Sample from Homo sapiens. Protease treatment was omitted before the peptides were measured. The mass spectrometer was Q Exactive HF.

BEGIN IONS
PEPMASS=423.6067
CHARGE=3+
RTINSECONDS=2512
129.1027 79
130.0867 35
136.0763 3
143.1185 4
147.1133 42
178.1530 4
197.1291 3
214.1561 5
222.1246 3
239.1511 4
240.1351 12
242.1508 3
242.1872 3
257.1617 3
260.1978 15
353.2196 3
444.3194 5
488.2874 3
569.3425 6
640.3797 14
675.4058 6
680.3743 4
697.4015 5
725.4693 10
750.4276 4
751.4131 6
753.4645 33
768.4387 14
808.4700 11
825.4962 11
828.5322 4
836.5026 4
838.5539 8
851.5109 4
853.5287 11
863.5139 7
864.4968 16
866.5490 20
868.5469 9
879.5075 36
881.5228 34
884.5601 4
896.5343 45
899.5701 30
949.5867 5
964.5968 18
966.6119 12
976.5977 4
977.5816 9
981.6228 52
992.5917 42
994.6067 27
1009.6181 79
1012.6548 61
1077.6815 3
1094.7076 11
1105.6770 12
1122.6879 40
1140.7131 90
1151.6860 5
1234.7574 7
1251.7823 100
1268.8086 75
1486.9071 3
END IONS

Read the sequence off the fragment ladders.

Neutral precursor mass: 1267.798 Da, from m/z 423.6067 at charge 3+.

y ions: C-terminus first, starting mass water plus a proton (19.018):
y1 147.1133: +128.0955 = K
y2 260.1978: +113.0845 = L/I
y4 444.3194: +184.1216 = maybe A + L/I; order not shown
y 828.5322: +384.2128 = unidentified residues
y 899.5701: +71.0379 = A
y 1012.6548: +113.0847 = L/I
y 1140.7131: +128.0583 = Q
Gap from the last y ion to MH+: 128.09 = K

Series: b; read from: N-terminus; start: a proton (1.007):
b2 257.1617: +256.1544 = maybe K + Q; order not shown
b 825.4962: +568.3345 = unidentified residues
b 896.5343: +71.0381 = A
b 1009.6181: +113.0838 = L/I
Going from the last b ion to the whole peptide (MH+ minus water): 241.18 = maybe K + L/I; order not shown

Sequence with mass gaps: KQLA(384.2128 Da)ALLK. L = Leu or Ile.

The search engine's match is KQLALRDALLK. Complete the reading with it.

Gap 384.2128 -> LRD (384.212)
The whole peptide comes to 1267.798 Da, against 1267.798 measured.

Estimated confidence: confident
Fragment annotation:
129.1027	y1-H2O+
130.0867	y1-NH3+
147.1133	y1+
214.1561	internal-QL-CO
239.1511	b2-H2O+
240.1351	b2-NH3+
242.1508	internal-QL
242.1872	y2-H2O+
257.1617	b2+
260.1978	y2+
353.2196	b3-NH3+
444.3194	y4+
808.4700	b7-NH3+
825.4962	b7+
828.5322	y7+
879.5075	b8-NH3+
896.5343	b8+
899.5701	y8+
981.6228	a9+
992.5917	b9-NH3+
1009.6181	b9+
1012.6548	y9+
1105.6770	b10-NH3+
1140.7131	y10+
1268.8086	p+